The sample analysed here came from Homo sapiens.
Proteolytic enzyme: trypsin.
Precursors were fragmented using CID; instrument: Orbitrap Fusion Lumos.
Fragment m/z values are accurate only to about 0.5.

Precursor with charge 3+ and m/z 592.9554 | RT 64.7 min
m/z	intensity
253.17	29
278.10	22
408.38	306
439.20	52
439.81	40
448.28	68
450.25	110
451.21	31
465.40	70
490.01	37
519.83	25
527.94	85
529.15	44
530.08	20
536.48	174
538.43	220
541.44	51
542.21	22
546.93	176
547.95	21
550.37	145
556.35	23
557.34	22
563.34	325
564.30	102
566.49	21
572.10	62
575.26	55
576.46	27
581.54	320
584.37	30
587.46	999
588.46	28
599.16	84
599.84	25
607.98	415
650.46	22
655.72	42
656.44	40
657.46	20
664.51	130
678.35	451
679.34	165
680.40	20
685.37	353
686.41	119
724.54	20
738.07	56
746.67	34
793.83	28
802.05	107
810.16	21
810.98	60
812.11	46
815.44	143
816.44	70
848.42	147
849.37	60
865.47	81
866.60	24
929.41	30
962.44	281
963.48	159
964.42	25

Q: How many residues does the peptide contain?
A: Residues: 11.

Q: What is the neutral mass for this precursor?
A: By the relation M = (m/z − 1.00728) × 3, M is 1775.844 Da.

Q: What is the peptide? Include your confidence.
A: [TMT6plex]-YYEYNHDLFQR (very strong, 99%)

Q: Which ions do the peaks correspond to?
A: y3 at 450.25; y4 at 563.34; y5 at 678.35; y6 at 815.44; y6²⁺ at 408.38; y7 at 929.41; y7²⁺ at 465.40; y8²⁺ at 546.93; b2 at 556.35; b3 at 685.37; b4 at 848.42; b5 at 962.44; b6²⁺ at 550.37; b7²⁺ at 607.98; b8²⁺ at 664.51; b10²⁺ at 802.05; y3 isotope at 451.21; y4 isotope at 564.30; y5 isotope at 679.34; b3 isotope at 686.41; y6 isotope at 816.44; b4 isotope at 849.37; b5 isotope at 963.48

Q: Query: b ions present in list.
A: b2, b3, b4, b5, b6, b7, b8 and b10.

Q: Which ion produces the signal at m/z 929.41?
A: m/z 929.41 is due to y7, that is, the last 7 residues (NHDLFQR), charge 1+.